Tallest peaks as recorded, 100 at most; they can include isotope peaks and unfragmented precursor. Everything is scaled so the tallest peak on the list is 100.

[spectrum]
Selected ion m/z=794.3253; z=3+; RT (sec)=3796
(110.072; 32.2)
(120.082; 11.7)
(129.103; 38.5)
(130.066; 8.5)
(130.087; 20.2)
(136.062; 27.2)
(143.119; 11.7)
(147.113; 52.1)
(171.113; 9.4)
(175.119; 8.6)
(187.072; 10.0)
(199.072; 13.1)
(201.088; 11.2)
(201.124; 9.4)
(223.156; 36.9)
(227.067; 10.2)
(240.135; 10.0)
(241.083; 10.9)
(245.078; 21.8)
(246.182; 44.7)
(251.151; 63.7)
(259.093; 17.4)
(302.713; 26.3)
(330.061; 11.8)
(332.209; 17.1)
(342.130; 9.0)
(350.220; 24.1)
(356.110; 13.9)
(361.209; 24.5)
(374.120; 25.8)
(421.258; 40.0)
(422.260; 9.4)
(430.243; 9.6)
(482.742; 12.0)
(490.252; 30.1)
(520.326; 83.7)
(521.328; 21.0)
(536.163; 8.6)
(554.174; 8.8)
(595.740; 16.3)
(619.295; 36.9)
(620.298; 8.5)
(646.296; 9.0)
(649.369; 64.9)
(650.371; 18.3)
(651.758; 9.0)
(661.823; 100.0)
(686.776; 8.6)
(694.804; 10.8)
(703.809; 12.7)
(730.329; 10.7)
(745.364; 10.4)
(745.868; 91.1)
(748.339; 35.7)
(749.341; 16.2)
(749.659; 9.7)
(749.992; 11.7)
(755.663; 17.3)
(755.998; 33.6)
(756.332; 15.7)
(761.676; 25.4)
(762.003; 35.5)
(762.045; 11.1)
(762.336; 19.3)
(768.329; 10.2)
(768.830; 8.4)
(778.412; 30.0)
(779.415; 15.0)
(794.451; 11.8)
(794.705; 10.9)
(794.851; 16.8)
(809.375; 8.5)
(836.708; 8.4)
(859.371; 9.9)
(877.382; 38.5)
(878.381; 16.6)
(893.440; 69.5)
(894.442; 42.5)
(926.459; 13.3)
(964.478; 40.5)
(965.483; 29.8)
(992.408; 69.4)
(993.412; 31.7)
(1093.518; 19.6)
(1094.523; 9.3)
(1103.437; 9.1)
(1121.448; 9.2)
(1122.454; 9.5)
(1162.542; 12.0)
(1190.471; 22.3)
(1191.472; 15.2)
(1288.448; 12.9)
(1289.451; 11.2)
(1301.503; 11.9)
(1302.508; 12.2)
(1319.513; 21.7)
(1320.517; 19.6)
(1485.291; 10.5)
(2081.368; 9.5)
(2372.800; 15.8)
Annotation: {"110.072": "H immonium", "129.103": "y1-H2O", "130.087": "y1-NH3", "143.119": "int VA-CO", "147.113": "y1", "171.113": "int VA", "187.072": "int DA", "201.088": "int AE", "223.156": "a2", "227.067": "int ED-H2O", "241.083": "int EE-H2O", "245.078": "int ED", "246.182": "y2", "251.151": "b2", "259.093": "int EE", "332.209": "b3-H2O", "350.220": "b3", "356.110": "int EED-H2O", "361.209": "y3", "374.120": "int EED", "421.258": "b4", "422.260": "b4 M+1", "482.742": "b9++", "490.252": "y4", "520.326": "b5", "521.328": "b5 M+1", "595.740": "y10-H3PO4++", "619.295": "y5", "620.298": "y5 M+1", "646.296": "b12-H3PO4++", "649.369": "b6", "650.371": "b6 M+1", "703.809": "b13-H3PO4++", "730.329": "y6-H2O", "748.339": "y6", "749.341": "y6 M+1", "768.329": "b14-H3PO4++", "768.830": "b14-H3PO4++ M+1", "778.412": "b7", "779.415": "b7 M+1", "859.371": "y7-H2O", "877.382": "y7", "878.381": "y7 M+1", "893.440": "b8", "894.442": "b8 M+1", "964.478": "b9", "965.483": "b9 M+1", "992.408": "y8", "993.412": "y8 M+1", "1093.518": "b10", "1094.523": "b10 M+1", "1103.437": "y9-H2O", "1121.448": "y9", "1122.454": "y19++", "1162.542": "b11-H3PO4", "1190.471": "y10-H3PO4", "1191.472": "y10-H3PO4 M+1", "1288.448": "y10", "1289.451": "y10 M+1", "1319.513": "y11-H3PO4", "1320.517": "y11-H3PO4 M+1"}
Peptide: HLVAVEEDAES[Phospho]EDEEEEDVK
Confidence: almost certain
Modifications: phosphorylation on S11
Precursor mass error: +2.6 ppm
Matched intensity: 68%
Bond coverage: 19 of 19
Order not shown by the fragments: none

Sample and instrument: The sample originates from Homo sapiens. Experimental condition: material: brain tissue, perirhinal cortex; clinical group: Alzheimer's disease (Braak stage III-IV); extract: Fe(III)-IMAC phosphopeptide enrichment. The protease here was trypsin. Instrument: Q Exactive HF, HCD.